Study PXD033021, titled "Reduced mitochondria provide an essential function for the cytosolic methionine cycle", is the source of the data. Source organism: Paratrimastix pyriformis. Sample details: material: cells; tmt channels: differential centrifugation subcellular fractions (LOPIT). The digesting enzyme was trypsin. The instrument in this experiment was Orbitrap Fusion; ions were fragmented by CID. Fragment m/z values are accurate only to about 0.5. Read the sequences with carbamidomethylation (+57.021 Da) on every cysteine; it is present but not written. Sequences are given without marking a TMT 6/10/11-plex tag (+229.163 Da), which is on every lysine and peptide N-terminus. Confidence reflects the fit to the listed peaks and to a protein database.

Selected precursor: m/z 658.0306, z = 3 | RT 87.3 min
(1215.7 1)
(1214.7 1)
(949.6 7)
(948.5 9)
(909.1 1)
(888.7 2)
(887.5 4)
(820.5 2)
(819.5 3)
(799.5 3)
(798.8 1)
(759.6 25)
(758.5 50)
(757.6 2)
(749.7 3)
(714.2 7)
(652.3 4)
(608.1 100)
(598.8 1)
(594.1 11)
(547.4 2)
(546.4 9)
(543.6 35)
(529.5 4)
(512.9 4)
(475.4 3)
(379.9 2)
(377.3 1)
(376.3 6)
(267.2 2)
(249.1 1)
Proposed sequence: ELALYEHEPDAVK
Match confidence: 99%
Formula: C84[13C]8H144N18[15N]2O27; Explained intensity: 88%; Protein: L-amino acid N-acyltransferase YncA (PAPYR_802, A0ABQ8UUH9); Position in protein: 41-53; Organism: Paratrimastix pyriformis
What each peak is: b8++ 608.1, y5 758.5, b7++ 543.6, y5 isotope 759.6, b6 948.5, y3 546.4, b10++ 714.2, y1 376.3, parent-H2O+++ 652.3, y3-NH3 529.5, y7++ 512.9, y6 887.5, y2 475.4, b11++ 749.7, b5 819.5, y3 isotope 547.4, b5 isotope 820.5, b8 1214.7, y1 isotope 377.3